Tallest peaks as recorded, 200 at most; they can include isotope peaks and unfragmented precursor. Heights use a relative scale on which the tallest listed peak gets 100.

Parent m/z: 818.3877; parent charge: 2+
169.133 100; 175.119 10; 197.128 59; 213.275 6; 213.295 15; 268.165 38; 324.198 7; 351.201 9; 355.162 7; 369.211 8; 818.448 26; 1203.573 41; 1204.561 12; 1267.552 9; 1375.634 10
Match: PVATPEQYAEM[Oxidation]LDR - good, 90%
Molecular formula: C70H110N18O25S
Calculated mass: 1634.7610 Da
Error: -0.1 ppm
Share of listed intensity explained: 67%
Bonds covered: 4 of 13
Peaks accounted for:
175.119,y1
1267.552,y10
197.128,b2
268.165,b3
369.211,b4
351.201,b4-H2O
169.133,a2
355.162,int(PEQ)

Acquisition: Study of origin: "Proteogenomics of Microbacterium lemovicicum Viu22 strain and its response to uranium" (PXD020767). The sample under study is from Microbacterium sp. LEw-1055. For digestion, trypsin was used. The spectra were recorded on Q Exactive HF.